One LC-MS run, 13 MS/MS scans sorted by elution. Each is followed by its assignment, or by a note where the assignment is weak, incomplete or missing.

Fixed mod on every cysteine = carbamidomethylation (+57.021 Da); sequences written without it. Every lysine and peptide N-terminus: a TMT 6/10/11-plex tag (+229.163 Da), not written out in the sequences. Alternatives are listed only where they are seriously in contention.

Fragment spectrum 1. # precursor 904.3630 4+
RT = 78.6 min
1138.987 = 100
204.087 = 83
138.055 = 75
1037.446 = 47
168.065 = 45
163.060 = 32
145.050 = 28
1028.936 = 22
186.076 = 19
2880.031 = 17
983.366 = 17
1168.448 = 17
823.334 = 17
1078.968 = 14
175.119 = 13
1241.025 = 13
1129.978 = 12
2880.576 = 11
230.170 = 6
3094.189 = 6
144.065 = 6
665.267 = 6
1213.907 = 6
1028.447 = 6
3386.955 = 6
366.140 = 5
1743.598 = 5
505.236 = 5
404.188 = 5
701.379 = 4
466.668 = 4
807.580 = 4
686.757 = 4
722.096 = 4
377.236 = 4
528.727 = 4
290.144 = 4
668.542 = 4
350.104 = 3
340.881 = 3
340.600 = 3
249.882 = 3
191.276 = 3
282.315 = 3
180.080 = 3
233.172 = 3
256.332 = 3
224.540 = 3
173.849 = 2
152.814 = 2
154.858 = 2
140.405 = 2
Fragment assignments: 175.119 (y1 +R), 290.144 (y2 +D), 404.188 (y3 +N), 505.236 (y4 +T), 665.267 (y5 +C), 823.334 (y7 +GT), 983.366 (y8 +C), 1168.448 (y10 +GQ), 377.236 (b1 +F), 138.055 (oxonium HexNAc fragment), 144.065 (oxonium HexNAc fragment), 168.065 (oxonium HexNAc-2H2O), 186.076 (oxonium HexNAc-H2O), 204.087 (oxonium HexNAc), 366.140 (oxonium HexHexNAc), 1037.446 (Y0++), 1138.987 (Y1++), 230.170 (cleaved tag)
Suggested sequence: FAN[Glycan:HexNAc2Hex7]NTEGQCGTCTNDR
Reliability: 90%
Lower-ranked matches: none in contention

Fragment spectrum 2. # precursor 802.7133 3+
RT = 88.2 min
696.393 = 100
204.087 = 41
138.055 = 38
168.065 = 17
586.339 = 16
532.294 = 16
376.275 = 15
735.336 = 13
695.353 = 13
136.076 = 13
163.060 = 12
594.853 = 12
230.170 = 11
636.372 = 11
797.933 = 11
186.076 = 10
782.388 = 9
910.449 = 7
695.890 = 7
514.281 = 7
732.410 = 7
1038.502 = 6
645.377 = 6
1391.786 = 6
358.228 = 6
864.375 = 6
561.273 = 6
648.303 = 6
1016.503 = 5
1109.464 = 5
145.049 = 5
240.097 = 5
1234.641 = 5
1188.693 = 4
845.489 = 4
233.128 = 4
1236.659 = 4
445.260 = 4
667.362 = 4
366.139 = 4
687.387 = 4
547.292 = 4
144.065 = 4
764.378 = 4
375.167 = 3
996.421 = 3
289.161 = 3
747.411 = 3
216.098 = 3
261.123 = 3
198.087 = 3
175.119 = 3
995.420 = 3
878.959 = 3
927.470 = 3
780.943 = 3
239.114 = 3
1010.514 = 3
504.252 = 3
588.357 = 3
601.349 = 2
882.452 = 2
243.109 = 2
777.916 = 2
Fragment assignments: 376.275 (y1 +K), 588.357 (y3 +PD), 645.377 (y4 +G), 732.410 (y5 +S), 845.489 (y6 +L), 601.349 (b4), 138.055 (oxonium HexNAc fragment), 144.065 (oxonium HexNAc fragment), 168.065 (oxonium HexNAc-2H2O), 186.076 (oxonium HexNAc-H2O), 204.087 (oxonium HexNAc), 366.139 (oxonium HexHexNAc), 532.294 (Y2+++), 594.853 (Y0++), 696.393 (Y1++), 797.933 (Y2++), 878.959 (Y3++), 1188.693 (Y0), 1391.786 (Y1), 230.170 (cleaved tag)
Suggested sequence: N[Glycan:HexNAc2Hex5]LSGPDK selected as M+1
Reliability: 90%
Lower-ranked matches: none in contention

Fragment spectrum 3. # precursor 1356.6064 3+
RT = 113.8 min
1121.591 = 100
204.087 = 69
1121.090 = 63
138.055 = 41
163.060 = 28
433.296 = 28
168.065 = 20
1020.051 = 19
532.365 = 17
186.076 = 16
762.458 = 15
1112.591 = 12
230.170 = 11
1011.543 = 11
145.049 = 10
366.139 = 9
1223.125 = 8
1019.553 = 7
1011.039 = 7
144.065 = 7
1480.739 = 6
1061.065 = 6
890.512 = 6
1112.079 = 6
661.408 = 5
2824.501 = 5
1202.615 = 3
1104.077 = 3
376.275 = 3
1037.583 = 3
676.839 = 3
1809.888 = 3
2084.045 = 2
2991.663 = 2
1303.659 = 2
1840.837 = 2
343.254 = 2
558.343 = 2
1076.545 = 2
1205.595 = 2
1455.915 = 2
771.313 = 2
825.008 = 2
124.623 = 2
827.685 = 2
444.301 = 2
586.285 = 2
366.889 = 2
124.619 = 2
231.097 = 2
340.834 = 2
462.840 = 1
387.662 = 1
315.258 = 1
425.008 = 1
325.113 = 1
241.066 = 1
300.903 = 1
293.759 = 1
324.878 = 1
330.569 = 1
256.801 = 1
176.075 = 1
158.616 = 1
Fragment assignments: 376.275 (y1 +K), 433.296 (y2 +G), 532.365 (y3 +V), 661.408 (y4 +E), 762.458 (y5 +T), 890.512 (y6 +Q), 1037.583 (y7 +F), 343.254 (b1 +L), 444.301 (b2 +T), 558.343 (b3 +N), 315.258 (a1), 138.055 (oxonium HexNAc fragment), 144.065 (oxonium HexNAc fragment), 168.065 (oxonium HexNAc-2H2O), 186.076 (oxonium HexNAc-H2O), 204.087 (oxonium HexNAc), 366.139 (oxonium HexHexNAc), 1121.090 (Y1++), 1303.659 (Y3++), 231.097 (internal-TE), 230.170 (cleaved tag), 1121.591 (Y1++ 13C)
Suggested sequence: LTNNSNQFQTEVGK with an N-glycan of about 2029 Da, composition not settled, taking the precursor as the M+1 isotope peak
Reliability: 90%
Lower-ranked matches: none in contention

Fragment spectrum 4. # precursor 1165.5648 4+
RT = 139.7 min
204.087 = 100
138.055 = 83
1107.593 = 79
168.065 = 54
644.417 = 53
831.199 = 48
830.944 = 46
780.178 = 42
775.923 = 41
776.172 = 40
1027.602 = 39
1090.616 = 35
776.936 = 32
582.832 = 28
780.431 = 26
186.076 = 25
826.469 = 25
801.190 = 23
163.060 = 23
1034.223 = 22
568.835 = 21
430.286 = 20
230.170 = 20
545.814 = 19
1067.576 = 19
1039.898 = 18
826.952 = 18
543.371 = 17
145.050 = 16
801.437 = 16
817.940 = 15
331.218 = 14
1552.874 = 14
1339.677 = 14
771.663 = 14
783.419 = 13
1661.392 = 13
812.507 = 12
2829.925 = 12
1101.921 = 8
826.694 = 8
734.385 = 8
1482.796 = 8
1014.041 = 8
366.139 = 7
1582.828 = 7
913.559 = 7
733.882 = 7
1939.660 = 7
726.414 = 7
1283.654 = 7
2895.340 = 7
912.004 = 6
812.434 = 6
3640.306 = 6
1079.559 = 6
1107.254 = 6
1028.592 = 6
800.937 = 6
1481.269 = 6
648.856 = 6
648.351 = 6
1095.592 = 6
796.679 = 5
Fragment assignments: 1090.616 (y7), 545.814 (y7++), 726.414 (y10++ +FTI), 1552.874 (y11 +T), 776.936 (y11++), 826.469 (y12++ +V), 912.004 (y14++ +GN), 331.218 (b1 +T), 430.286 (b2 +V), 543.371 (b3 +L), 644.417 (b4 +T), 812.507 (b6 +PA), 913.559 (b7 +T), 1027.602 (b8 +N), 582.832 (b9++ +H), 648.351 (b10++ +M), 733.882 (b12++ +GN), 783.419 (b13++ +V), 138.055 (oxonium HexNAc fragment), 168.065 (oxonium HexNAc-2H2O), 186.076 (oxonium HexNAc-H2O), 204.087 (oxonium HexNAc), 366.139 (oxonium HexHexNAc), 780.178 (Y0++++), 830.944 (Y1++++), 1039.898 (Y0+++), 1107.593 (Y1+++), 230.170 (cleaved tag), 648.856 (b10++ 13C), 734.385 (b12++ 13C), 780.431 (Y0++++ 13C), 831.199 (Y1++++ 13C)
Suggested sequence: TVLTPATNHMGN[Glycan:HexNAc2Hex7]VTFTIPANREFK selected as M+1
Reliability: 90%
Lower-ranked matches: none in contention

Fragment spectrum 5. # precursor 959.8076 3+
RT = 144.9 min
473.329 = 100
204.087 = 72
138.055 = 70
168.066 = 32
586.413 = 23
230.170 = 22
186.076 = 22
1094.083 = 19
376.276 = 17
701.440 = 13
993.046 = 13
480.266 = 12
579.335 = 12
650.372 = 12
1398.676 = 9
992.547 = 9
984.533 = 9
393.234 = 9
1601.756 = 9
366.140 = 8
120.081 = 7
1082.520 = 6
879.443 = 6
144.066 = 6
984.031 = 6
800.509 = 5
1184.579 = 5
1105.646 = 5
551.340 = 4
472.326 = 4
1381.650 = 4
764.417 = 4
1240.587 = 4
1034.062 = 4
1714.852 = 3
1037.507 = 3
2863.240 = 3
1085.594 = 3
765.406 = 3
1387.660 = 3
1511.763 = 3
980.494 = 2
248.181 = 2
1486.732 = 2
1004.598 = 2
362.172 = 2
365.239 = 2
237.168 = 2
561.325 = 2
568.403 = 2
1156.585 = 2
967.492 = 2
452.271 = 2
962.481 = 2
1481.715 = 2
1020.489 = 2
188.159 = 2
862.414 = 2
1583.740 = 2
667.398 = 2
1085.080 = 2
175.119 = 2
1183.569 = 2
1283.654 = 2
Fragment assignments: 376.276 (y1 +K), 473.329 (y2 +P), 237.168 (y2++), 586.413 (y3 +I), 701.440 (y4 +D), 800.509 (y5 +V), 1004.598 (y7 +GF), 1105.646 (y8 +T), 393.234 (b1 +Y), 480.266 (b2 +S), 579.335 (b3 +V), 650.372 (b4 +A), 764.417 (b5 +N), 879.443 (b6 +D), 980.494 (b7 +T), 1037.507 (b8 +G), 1184.579 (b9 +F), 1283.654 (b10 +V), 1398.676 (b11 +D), 1511.763 (b12 +I), 568.403 (y3-H2O), 561.325 (b3-H2O), 862.414 (b6-NH3), 962.481 (b7-H2O), 1020.489 (b8-NH3), 1381.650 (b11-NH3), 365.239 (a1), 452.271 (a2), 551.340 (a3), 1156.585 (a9), 138.055 (oxonium HexNAc fragment), 144.066 (oxonium HexNAc fragment), 168.066 (oxonium HexNAc-2H2O), 186.076 (oxonium HexNAc-H2O), 204.087 (oxonium HexNAc), 366.140 (oxonium HexHexNAc), 992.547 (Y0++), 1094.083 (Y1++), 362.172 (internal-FVD), 120.081 (immonium F), 230.170 (cleaved tag), 993.046 (Y0++ 13C)
Suggested sequence: YSVAN[Glycan:HexNAc2Hex3]DTGFVDIPK selected as M+1
Reliability: 90%
Lower-ranked matches: none in contention

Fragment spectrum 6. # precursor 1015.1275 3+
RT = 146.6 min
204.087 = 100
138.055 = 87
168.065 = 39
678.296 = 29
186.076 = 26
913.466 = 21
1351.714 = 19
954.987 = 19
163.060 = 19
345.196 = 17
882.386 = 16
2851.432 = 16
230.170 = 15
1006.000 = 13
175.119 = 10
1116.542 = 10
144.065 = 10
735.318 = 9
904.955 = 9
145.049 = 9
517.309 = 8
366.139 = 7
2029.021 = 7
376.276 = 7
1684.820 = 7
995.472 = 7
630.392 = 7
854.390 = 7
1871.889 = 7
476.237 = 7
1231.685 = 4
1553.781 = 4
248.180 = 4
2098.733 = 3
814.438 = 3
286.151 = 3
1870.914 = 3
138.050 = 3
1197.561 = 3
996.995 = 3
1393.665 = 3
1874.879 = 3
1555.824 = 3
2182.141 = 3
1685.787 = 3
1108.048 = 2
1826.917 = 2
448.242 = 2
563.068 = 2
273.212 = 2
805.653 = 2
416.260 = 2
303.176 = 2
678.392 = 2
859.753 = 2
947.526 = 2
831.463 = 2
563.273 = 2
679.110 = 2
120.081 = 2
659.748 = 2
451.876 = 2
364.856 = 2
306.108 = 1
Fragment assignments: 175.119 (y1 +R), 303.176 (y2 +Q), 416.260 (y3 +I), 517.309 (y4 +T), 630.392 (y5 +L), 831.463 (y7 +SN), 345.196 (b1 +D), 476.237 (b2 +M), 563.273 (b3 +S), 678.296 (b4 +D), 735.318 (b5 +G), 882.386 (b6 +F), 995.472 (b7 +I), 286.151 (y2-NH3), 814.438 (y7-NH3), 448.242 (a2), 854.390 (a6), 138.055 (oxonium HexNAc fragment), 144.065 (oxonium HexNAc fragment), 168.065 (oxonium HexNAc-2H2O), 186.076 (oxonium HexNAc-H2O), 204.087 (oxonium HexNAc), 366.139 (oxonium HexHexNAc), 913.466 (Y0++), 1116.542 (Y2++), 2029.021 (Y1), 120.081 (immonium F), 230.170 (cleaved tag)
Suggested sequence: DMSDGFISN[Glycan:HexNAc2Hex5]LTIQR selected as M+1
Reliability: 90%
Lower-ranked matches: none in contention

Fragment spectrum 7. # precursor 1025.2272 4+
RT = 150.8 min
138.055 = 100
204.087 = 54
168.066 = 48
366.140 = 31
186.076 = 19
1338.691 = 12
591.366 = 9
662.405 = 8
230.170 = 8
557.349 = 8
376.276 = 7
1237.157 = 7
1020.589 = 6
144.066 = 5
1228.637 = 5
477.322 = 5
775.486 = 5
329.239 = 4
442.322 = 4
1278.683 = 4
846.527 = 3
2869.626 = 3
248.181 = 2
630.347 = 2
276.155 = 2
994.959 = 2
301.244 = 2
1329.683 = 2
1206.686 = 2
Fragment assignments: 376.276 (y1 +K), 477.322 (y2 +T), 591.366 (y3 +N), 662.405 (y4 +A), 775.486 (y5 +L), 846.527 (y6 +A), 1020.589 (y8 +SS), 1206.686 (y10 +SV), 329.239 (b1 +V), 442.322 (b2 +I), 557.349 (b3 +D), 301.244 (a1), 138.055 (oxonium HexNAc fragment), 144.066 (oxonium HexNAc fragment), 168.066 (oxonium HexNAc-2H2O), 186.076 (oxonium HexNAc-H2O), 204.087 (oxonium HexNAc), 366.140 (oxonium HexHexNAc), 1237.157 (Y0++), 1338.691 (Y1++), 230.170 (cleaved tag)
Suggested sequence: VIDFN[Glycan:HexNAc4Hex5]CTTSSVSSALANTK selected as M+2
Reliability: 90%
Lower-ranked matches: none in contention

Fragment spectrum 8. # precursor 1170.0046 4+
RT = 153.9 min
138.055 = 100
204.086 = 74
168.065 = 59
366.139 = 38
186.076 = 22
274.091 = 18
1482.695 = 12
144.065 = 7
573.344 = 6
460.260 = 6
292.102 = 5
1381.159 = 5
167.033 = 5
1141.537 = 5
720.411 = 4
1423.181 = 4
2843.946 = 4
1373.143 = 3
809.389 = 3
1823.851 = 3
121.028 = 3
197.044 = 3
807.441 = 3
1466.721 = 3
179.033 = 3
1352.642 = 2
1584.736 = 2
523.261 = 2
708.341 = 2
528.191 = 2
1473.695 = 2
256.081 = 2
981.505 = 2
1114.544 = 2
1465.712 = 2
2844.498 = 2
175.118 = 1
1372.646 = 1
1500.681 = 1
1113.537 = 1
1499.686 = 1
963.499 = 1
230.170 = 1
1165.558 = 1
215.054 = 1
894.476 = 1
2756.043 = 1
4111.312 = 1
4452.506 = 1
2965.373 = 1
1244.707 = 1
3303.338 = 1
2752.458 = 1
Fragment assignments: 175.118 (y1 +R), 523.261 (y4 +GYQ), 708.341 (y6 +GQ), 809.389 (y7 +T), 1165.558 (y10 +LNE), 460.260 (b2 +TE), 573.344 (b3 +L), 720.411 (b4 +F), 807.441 (b5 +S), 894.476 (b6 +S), 981.505 (b7 +S), 1141.537 (b8 +C), 1352.642 (b11 +PGG), 1465.712 (b12 +I), 963.499 (b7-H2O), 1113.537 (a8), 138.055 (oxonium HexNAc fragment), 144.065 (oxonium HexNAc fragment), 168.065 (oxonium HexNAc-2H2O), 186.076 (oxonium HexNAc-H2O), 204.086 (oxonium HexNAc), 274.091 (oxonium NeuAc-H2O), 292.102 (oxonium NeuAc), 366.139 (oxonium HexHexNAc), 528.191 (oxonium Hex2HexNAc), 1381.159 (Y0++), 1482.695 (Y1++), 230.170 (cleaved tag), 1114.544 (a8 13C), 1466.721 (b12 13C)
Suggested sequence: TELFSSSCPGGIMLN[Glycan:HexNAc4Hex5NeuAc1]ETGQGYQR selected as M+2
Reliability: 90%
Lower-ranked matches: none in contention

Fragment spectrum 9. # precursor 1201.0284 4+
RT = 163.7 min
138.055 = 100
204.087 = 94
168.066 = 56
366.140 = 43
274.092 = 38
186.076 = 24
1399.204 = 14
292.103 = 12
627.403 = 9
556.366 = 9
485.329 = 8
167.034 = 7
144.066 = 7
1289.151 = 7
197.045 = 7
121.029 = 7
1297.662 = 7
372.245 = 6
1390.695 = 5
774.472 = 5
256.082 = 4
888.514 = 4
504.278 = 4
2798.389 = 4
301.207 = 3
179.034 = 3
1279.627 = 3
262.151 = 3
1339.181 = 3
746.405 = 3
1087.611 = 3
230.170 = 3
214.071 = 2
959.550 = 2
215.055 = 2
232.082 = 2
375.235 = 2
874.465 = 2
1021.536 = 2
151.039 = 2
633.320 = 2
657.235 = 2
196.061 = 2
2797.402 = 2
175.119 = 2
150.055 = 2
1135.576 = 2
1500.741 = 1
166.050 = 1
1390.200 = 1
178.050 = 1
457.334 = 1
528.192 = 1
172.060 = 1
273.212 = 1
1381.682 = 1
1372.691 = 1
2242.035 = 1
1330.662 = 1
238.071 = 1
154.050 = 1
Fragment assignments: 175.119 (y1 +R), 262.151 (y2 +S), 375.235 (y3 +I), 504.278 (y4 +E), 633.320 (y5 +E), 746.405 (y6 +L), 874.465 (y7 +Q), 1021.536 (y8 +F), 1135.576 (y9 +N), 1279.627 (y11 +GS), 301.207 (b1 +A), 372.245 (b2 +A), 485.329 (b3 +L), 556.366 (b4 +A), 627.403 (b5 +A), 774.472 (b6 +F), 888.514 (b7 +N), 959.550 (b8 +A), 1087.611 (b9 +Q), 273.212 (a1), 457.334 (a3), 138.055 (oxonium HexNAc fragment), 144.066 (oxonium HexNAc fragment), 168.066 (oxonium HexNAc-2H2O), 186.076 (oxonium HexNAc-H2O), 204.087 (oxonium HexNAc), 274.092 (oxonium NeuAc-H2O), 292.103 (oxonium NeuAc), 366.140 (oxonium HexHexNAc), 528.192 (oxonium Hex2HexNAc), 657.235 (oxonium HexHexNAcNeuAc), 1399.204 (Y1++), 1500.741 (Y2++), 2797.402 (Y1), 230.170 (cleaved tag), 2798.389 (Y1 13C)
Suggested sequence: AALAAFNAQNN[Glycan:HexNAc4Hex5NeuAc2]GSNFQLEEISR selected as M+2
Reliability: 90%
Lower-ranked matches: none in contention

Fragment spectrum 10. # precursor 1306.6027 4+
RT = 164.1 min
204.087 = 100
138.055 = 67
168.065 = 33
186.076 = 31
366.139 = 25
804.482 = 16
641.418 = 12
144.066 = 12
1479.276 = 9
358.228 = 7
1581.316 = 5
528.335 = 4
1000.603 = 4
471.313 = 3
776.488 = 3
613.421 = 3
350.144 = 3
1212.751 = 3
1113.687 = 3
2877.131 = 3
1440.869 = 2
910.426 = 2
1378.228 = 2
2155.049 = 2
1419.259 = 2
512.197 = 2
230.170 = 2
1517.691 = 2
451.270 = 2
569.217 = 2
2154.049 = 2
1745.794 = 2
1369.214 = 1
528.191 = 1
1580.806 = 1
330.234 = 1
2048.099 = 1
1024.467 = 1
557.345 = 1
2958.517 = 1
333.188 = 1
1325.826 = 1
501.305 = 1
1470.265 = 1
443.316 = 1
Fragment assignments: 333.188 (y3 +TGR), 358.228 (b1 +Q), 471.313 (b2 +I), 528.335 (b3 +G), 641.418 (b4 +L), 804.482 (b5 +Y), 1000.603 (b7 +PV), 1113.687 (b8 +L), 1212.751 (b9 +V), 1440.869 (b11 +ID), 330.234 (a1), 443.316 (a2), 613.421 (a4), 776.488 (a5), 138.055 (oxonium HexNAc fragment), 144.066 (oxonium HexNAc fragment), 168.065 (oxonium HexNAc-2H2O), 186.076 (oxonium HexNAc-H2O), 204.087 (oxonium HexNAc), 366.139 (oxonium HexHexNAc), 512.197 (oxonium HexHexNAcFuc), 528.191 (oxonium Hex2HexNAc), 1479.276 (Y1++), 1580.806 (Y2++), 230.170 (cleaved tag), 1581.316 (Y2++ 13C)
Suggested sequence: QIGLYPVLVIDSSGYVNPNYTGR plus an N-glycan near 2467 Da; its composition is open, taking the precursor as the M+2 isotope peak
Reliability: 90%
Lower-ranked matches: none in contention

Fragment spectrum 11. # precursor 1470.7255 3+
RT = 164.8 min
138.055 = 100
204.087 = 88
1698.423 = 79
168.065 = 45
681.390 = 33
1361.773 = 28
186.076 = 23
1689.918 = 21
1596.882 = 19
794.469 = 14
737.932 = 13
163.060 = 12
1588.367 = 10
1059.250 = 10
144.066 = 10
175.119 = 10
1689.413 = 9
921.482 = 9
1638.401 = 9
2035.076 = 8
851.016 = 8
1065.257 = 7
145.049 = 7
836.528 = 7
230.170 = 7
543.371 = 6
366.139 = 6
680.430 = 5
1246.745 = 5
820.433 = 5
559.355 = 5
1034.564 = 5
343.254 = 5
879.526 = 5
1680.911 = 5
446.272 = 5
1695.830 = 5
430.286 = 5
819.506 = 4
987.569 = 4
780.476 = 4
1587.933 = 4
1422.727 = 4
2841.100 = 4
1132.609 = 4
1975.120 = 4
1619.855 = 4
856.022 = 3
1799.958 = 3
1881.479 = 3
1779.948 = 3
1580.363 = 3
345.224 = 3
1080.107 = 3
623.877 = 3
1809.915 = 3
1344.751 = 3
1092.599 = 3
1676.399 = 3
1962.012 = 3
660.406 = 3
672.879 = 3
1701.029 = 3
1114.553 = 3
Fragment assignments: 175.119 (y1 +R), 345.224 (y3 +GL), 446.272 (y4 +T), 559.355 (y5 +L), 660.406 (y6 +T), 820.433 (y7 +C), 921.482 (y8 +T), 1034.564 (y9 +L), 343.254 (b1 +L), 430.286 (b2 +S), 543.371 (b3 +L), 680.430 (b4 +H), 836.528 (b5 +R), 1246.745 (b9), 623.877 (b9++), 1361.773 (b10 +D), 681.390 (b10++), 737.932 (b11++ +L), 1587.933 (b12 +L), 794.469 (b12++), 1701.029 (b13 +L), 851.016 (b13++), 879.526 (b14++ +G), 987.569 (b16++ +SE), 1080.107 (b18++ +AN), 819.506 (b5-NH3), 1344.751 (b10-NH3), 672.879 (b10-NH3++), 138.055 (oxonium HexNAc fragment), 144.066 (oxonium HexNAc fragment), 168.065 (oxonium HexNAc-2H2O), 186.076 (oxonium HexNAc-H2O), 204.087 (oxonium HexNAc), 366.139 (oxonium HexHexNAc), 1132.609 (Y1+++), 1596.882 (Y0++), 1698.423 (Y1++), 1799.958 (Y2++), 1962.012 (Y4++), 230.170 (cleaved tag)
Suggested sequence: LSLHRPALEDLLLGSEAN[Glycan:HexNAc2Hex5]LTCTLTGLR selected as M+1
Reliability: 90%
Lower-ranked matches: none in contention

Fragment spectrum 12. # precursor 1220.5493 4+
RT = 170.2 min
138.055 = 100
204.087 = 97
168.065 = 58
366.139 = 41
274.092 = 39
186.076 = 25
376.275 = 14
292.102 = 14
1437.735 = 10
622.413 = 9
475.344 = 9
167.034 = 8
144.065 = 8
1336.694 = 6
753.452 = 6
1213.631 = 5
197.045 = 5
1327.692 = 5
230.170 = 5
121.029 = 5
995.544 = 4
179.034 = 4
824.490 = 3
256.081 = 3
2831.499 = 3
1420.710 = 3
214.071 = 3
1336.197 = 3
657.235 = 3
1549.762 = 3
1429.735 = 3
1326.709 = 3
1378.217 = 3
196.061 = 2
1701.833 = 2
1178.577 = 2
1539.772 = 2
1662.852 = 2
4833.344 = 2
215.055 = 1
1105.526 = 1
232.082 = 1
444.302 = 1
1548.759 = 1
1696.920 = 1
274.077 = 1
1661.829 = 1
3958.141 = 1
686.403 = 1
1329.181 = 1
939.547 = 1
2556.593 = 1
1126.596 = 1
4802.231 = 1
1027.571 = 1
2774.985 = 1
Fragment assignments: none
Suggested sequence: unassigned

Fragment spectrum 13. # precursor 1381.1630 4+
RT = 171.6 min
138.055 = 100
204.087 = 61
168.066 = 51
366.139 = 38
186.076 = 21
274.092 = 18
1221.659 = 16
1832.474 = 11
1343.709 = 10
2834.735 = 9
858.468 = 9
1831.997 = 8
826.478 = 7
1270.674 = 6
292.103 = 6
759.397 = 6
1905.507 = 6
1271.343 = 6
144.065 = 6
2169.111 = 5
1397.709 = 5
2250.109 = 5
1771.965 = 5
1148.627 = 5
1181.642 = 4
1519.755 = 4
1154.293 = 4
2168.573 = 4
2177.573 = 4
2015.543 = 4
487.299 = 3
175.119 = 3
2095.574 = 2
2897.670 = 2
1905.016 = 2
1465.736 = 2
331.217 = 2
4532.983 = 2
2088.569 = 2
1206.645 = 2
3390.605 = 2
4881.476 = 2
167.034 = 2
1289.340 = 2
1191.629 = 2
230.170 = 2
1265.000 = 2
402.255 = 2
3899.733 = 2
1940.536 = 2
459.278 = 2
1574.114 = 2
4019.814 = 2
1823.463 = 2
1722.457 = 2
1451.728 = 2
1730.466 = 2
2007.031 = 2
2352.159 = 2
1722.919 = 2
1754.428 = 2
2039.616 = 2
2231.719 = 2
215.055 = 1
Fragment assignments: 175.119 (y1 +R), 487.299 (y5), 826.478 (y8 +PIE), 1206.645 (y12), 331.217 (b1 +T), 402.255 (b2 +A), 459.278 (b3 +G), 759.397 (b5 +WN), 858.468 (b6 +V), 138.055 (oxonium HexNAc fragment), 144.065 (oxonium HexNAc fragment), 168.066 (oxonium HexNAc-2H2O), 186.076 (oxonium HexNAc-H2O), 204.087 (oxonium HexNAc), 274.092 (oxonium NeuAc-H2O), 292.103 (oxonium NeuAc), 366.139 (oxonium HexHexNAc), 1221.659 (Y1+++), 1289.340 (Y2+++), 1831.997 (Y1++), 1905.016 (Y1+Fuc++), 2095.574 (Y4++), 230.170 (cleaved tag), 1905.507 (Y1+Fuc++ 13C)
Suggested sequence: TAGWNVPIGTLRPFLN[Glycan:HexNAc4Hex5Fuc1NeuAc1]WTGPPEPIEAAVAR selected as M+2
Reliability: 90%
Lower-ranked matches: none in contention

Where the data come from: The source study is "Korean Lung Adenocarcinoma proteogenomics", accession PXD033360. The sample was taken from Homo sapiens. Sample details: material: lung tissue; clinical group: never-smoker lung adenocarcinoma without EGFR or ALK alteration; extract: tryptic peptides, high-pH reversed-phase fraction, global proteome; fraction: 10. Proteolysis was carried out with trypsin. Precursors were fragmented using HCD; instrument: Q Exactive.